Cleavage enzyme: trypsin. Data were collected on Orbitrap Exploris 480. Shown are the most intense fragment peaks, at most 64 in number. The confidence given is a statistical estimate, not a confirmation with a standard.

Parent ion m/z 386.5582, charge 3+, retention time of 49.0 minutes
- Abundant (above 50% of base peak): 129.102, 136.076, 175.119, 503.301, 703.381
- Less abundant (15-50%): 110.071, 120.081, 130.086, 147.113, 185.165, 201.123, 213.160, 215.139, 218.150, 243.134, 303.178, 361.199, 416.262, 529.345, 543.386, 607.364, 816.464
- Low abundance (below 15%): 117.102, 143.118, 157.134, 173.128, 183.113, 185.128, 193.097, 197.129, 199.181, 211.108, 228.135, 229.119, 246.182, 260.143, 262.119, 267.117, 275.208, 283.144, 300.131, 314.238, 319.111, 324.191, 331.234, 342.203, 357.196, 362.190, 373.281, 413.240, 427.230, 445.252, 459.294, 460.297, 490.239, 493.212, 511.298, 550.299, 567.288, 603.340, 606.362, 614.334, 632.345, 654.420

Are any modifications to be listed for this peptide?
No.

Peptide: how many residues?
Residues: 10.

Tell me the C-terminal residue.
Lysine [K].

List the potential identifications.
IEVLAEPMKK (prob. 0.99)

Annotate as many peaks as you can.
| m/z | ion |
|---|---|
| 129.10 | y1-H2O |
| 503.30 | y4 |
| 703.38 | y6 |
| 215.14 | a2 |
| 147.11 | y1 |
| 816.46 | y7 |
| 243.13 | b2 |
| 130.09 | y1-NH3 |
| 275.21 | y2 |
| 614.33 | y5-H2O |
| 357.20 | int PMK |
| 342.20 | b3 |
| 324.19 | b3-H2O |
| 632.35 | y5 |
| 413.24 | int EVLA |

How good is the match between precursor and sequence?
m/z calculated: 386.5581. Resulting error: +0.2 ppm.

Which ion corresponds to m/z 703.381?
The ion y6 gives the peak at m/z 703.381; it corresponds to the last 6 residues (AEPMKK), charge 1+.